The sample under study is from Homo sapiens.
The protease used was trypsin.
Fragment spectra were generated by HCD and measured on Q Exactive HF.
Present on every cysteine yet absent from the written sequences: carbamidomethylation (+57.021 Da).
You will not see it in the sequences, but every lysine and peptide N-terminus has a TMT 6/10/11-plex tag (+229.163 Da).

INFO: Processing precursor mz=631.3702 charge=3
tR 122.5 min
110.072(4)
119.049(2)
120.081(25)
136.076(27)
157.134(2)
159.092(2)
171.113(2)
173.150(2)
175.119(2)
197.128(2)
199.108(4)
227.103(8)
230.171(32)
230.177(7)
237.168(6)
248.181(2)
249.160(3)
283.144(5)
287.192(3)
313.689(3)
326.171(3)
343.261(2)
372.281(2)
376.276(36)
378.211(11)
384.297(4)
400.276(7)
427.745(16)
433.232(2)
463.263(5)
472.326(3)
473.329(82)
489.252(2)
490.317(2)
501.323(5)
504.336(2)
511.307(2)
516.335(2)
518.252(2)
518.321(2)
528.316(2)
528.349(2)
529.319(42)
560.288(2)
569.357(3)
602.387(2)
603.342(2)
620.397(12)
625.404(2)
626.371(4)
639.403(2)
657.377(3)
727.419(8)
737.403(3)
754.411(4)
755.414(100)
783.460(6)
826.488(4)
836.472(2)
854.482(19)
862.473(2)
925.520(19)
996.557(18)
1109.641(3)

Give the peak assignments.
- y1 +K, 376.276
- y2 +P, 473.329
- y2(2+), 237.168
- y3 +F, 620.397
- y4 +Y, 783.460
- b1 +G, 287.192
- b2 +L, 400.276
- b3 +E, 529.319
- b4 +P, 626.371
- b5 +E, 755.414
- b6 +V, 854.482
- b7 +A, 925.520
- b8 +A, 996.557
- b9 +L, 1109.641
- y3-18, 602.387
- b3-18, 511.307
- b5-18, 737.403
- b6-18, 836.472
- a2, 372.281
- a3, 501.323
- a5, 727.419
- a6, 826.488
- int. VA, 171.113
- int. EP-28, 199.108
- int. EP, 227.103
- int. PEV, 326.171
- Imm-F, 120.081
- Imm-Y, 136.076
- whole tag, 230.171

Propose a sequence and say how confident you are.
GLEPEVAALYFPK [firm, 99%]

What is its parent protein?
Phosphatidate phosphatase LPIN2 (LPIN2, Q92539), residues 410 to 422.

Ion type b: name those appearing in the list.
b1, b2, b3, b4, b5, b6, b7, b8 and b9.